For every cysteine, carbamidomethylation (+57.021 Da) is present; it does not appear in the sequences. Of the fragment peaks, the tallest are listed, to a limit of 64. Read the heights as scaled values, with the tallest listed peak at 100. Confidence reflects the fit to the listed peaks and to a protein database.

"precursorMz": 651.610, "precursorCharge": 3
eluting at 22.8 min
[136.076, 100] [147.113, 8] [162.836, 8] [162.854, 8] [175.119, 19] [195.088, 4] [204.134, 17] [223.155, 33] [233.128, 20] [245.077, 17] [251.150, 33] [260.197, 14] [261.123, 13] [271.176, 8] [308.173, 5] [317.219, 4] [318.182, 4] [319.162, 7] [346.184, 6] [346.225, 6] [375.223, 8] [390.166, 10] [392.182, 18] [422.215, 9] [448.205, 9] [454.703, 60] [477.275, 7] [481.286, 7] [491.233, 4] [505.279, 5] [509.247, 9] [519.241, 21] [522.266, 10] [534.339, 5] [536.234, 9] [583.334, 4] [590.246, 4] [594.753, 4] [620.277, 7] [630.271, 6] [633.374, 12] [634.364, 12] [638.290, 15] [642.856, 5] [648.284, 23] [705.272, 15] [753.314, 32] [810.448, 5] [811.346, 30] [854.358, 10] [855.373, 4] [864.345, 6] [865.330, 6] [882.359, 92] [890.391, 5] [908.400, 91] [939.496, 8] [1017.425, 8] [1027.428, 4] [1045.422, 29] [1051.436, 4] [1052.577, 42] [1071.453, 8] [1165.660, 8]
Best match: HGLNSEDEYPYEAEDGK
Conf.: 0.99
PTMs: none
Matched intensity: 69%
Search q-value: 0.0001
Protein: Uncharacterized protein (PSYICH_LOCUS10087, A0A9P0GHP2)
Precursor neutral mass: 1951.808 Da
Interpreted peaks: 147.113 = y1 | 204.134 = y2 | 319.162 = y3 | 448.205 = y4 | 519.241 = y5 | 648.284 = y6 | 811.346 = y7 | 908.400 = y8 | 454.703 = y8²⁺ | 1071.453 = y9 | 536.234 = y9²⁺ | 195.088 = b2 | 308.173 = b3 | 422.215 = b4 | 509.247 = b5 | 638.290 = b6 | 753.314 = b7 | 882.359 = b8 | 1045.422 = b9 | 630.271 = y6-H2O | 890.391 = y8-H2O | 491.233 = b5-H2O | 620.277 = b6-H2O | 864.345 = b8-H2O | 865.330 = b8-NH3 | 854.358 = a8 | 1017.425 = a9 | 233.128 = YP-CO internal | 245.077 = ED internal | 261.123 = YP internal | 390.166 = EYP internal | 590.246 = PYEAE internal | 705.272 = PYEAED internal | 136.076 = immonium Y

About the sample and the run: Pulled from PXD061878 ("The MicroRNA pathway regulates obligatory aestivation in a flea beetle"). Derived from Psylliodes chrysocephalus. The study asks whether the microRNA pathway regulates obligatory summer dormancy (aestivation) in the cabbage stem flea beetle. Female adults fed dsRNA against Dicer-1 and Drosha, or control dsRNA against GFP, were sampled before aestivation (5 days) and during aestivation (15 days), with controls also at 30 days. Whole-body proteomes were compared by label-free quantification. Conditions of this sample: material: whole body, adult females (pool of 4). Digested with trypsin. Acquisition details: instrument Q Exactive, fragmentation HCD.